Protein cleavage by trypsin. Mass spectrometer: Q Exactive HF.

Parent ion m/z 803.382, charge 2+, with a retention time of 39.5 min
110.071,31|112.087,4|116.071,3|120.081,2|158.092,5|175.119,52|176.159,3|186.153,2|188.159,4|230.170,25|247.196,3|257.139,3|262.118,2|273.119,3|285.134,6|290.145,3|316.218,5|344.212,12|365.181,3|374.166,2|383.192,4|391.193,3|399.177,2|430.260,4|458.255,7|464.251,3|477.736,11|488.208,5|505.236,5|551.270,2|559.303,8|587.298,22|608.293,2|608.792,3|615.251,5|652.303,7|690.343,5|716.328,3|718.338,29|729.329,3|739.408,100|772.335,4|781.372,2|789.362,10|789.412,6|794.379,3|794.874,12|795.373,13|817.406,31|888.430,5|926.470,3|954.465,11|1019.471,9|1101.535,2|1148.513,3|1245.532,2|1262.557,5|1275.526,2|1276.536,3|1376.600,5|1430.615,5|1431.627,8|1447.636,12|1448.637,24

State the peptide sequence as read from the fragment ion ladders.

The precursor, m/z 803.382 with charge state 2+, has neutral mass 1604.749 Da.

The y-ion series, read from the C-terminus, with a start of 19.018 (water plus a proton):
y1 175.119: +156.101 = R
y2 290.145: +115.026 = D
y3 391.193: +101.048 = T
y4 505.236: +114.043 = N
y5 652.303: +147.067 = F
y6 789.362: +137.059 = H
y7 888.430: +99.068 = V
y8 1019.471: +131.041 = M
y9 1148.513: +129.042 = E
y10 1262.557: +114.044 = N
Going from the last y ion to the whole peptide (MH+): 343.20 = N with the terminal +229.16

b ladder, starting at 1.007 for a proton, read from the N-terminus:
b1 344.212: +343.205 = N with the terminal +229.16
b2 458.255: +114.043 = N
b3 587.298: +129.043 = E
b4 718.338: +131.040 = M
b5 817.406: +99.068 = V
b6 954.465: +137.059 = H
b7 1101.535: +147.070 = F

The matched peptide is [TMT6plex]-NNEMVHFNTDR, calculated mass 1604.757 Da.

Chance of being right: 0.99
Peak assignments: 175.119 [y1]; 110.071 [H immonium]; 817.406 [b5]; 718.338 [b4]; 230.170 [tag ion]; 587.298 [b3]; 795.373 [parent-NH3^2 13C]; 344.212 [b1]; 794.874 [parent-NH3^2]; 954.465 [b6]; 477.736 [b6^2]; 789.362 [y6]; 1019.471 [y8]; 559.303 [a3]; 458.255 [b2]; 652.303 [y5]; 285.134 [int(HF)]; 789.412 [a5]; 158.092 [y1-NH3]; 1262.557 [y10]; 316.218 [a1]; 888.430 [y7]; 690.343 [a4]; 505.236 [y4]; 488.208 [y4-NH3]; 112.087 [R-NH3 immonium]; 772.335 [y6-NH3]; 430.260 [a2]; 794.379 [parent-H2O^2]; 290.145 [y2]; 257.139 [int(HF-CO)]; 608.792 [b8^2 13C]; 1148.513 [y9]; 391.193 [y3]; 273.119 [y2-NH3]; 926.470 [a6]; 716.328 [b10^2]; 399.177 [int(HFN)]; 551.270 [b7^2]; 1101.535 [b7]; 120.081 [F immonium]; 374.166 [y3-NH3]; 1245.532 [y10-NH3]; 608.293 [b8^2]; 262.118 [int(FN)]